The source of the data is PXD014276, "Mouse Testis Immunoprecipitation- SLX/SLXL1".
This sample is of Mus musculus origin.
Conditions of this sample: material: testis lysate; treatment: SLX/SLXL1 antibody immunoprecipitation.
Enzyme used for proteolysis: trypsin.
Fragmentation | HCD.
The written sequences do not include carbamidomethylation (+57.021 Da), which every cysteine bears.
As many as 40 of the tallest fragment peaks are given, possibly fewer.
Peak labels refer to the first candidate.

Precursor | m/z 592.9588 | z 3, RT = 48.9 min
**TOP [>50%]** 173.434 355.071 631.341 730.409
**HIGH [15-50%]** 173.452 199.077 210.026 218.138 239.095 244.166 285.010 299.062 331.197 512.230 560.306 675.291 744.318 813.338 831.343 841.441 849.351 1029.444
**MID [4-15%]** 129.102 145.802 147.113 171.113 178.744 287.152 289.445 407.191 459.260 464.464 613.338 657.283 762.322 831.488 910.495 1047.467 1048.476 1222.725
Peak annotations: 147.113 = y1 +K, 244.166 = y2 +P, 331.197 = y3 +S, 459.260 = y4 +Q, 560.306 = y5 +T, 631.341 = y6 +A, 730.409 = y7 +V, 512.230 = b5, 675.291 = b6 +Y, 762.322 = b7 +S, 849.351 = b8 +S, 1047.467 = b10 +PT, 129.102 = y1-H2O, 613.338 = y6-H2O, 910.495 = y9-H2O, 657.283 = b6-H2O, 744.318 = b7-H2O, 831.343 = b8-H2O, 1029.444 = b10-H2O, 171.113 = VA internal, 1048.476 = b10 isotope
Interpretation: AAMHTYSSPTVATQSPK
Conf.: 99%
Monoisotopic mass: 1775.8512 Da
Error: +1.9 ppm
Protein match: Probable ATP-dependent RNA helicase DDX20 (Ddx20, Q9JJY4)
Residues: 458-474
Protein's organism: Mus musculus
Observed mass: 1775.855 Da